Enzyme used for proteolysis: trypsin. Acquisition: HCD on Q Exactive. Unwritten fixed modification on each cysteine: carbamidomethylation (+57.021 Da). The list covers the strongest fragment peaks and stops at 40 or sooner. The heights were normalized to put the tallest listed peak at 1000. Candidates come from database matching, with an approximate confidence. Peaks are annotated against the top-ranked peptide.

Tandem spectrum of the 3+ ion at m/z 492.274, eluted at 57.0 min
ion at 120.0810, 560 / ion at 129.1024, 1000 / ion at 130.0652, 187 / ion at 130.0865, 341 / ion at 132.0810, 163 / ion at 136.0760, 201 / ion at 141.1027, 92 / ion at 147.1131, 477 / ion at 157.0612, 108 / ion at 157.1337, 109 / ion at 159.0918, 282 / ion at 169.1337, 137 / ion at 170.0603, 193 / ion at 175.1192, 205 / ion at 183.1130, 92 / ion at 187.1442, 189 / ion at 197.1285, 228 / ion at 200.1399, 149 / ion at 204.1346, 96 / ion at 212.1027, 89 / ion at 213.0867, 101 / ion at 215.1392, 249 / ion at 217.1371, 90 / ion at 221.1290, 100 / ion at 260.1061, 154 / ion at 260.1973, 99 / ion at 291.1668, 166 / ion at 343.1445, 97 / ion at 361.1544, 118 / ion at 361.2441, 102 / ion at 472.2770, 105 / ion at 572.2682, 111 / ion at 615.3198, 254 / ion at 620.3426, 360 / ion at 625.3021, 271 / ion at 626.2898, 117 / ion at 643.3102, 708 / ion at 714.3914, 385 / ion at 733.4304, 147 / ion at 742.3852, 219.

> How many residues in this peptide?
13 amino acid residues.

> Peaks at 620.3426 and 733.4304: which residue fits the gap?
The gap amounts to 113.0878; the matching residue is leucine or isoleucine (L/I) at residue mass 113.0841.

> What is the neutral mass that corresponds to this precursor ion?
That works out to 1473.800 Da: (m/z − 1.00728) × 3.

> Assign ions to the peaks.
ion	m/z
y1	147.1131
y2	260.1973
y3	361.2441
y5	620.3426
y6	733.4304
b6	643.3102
b7	742.3852
y1-H2O	129.1024
y1-NH3	130.0865
y4-NH3	472.2770
b6-H2O	625.3021
b6-NH3	626.2898
a2	200.1399
a6	615.3198
a7	714.3914
internal MQT-H2O	343.1445
internal MQT	361.1544

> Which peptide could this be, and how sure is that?
NLRDGSVLMQTIK
Estimated probability: 99%

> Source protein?
Elongation factor P (efp, Q73P31), residues 43 to 55.

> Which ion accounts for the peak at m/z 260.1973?
m/z 260.1973, ion y2, the last 2 residues (IK), charge 1+.

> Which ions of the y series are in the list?
y1, y2, y3, y5 and y6.

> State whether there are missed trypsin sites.
1, namely after R3.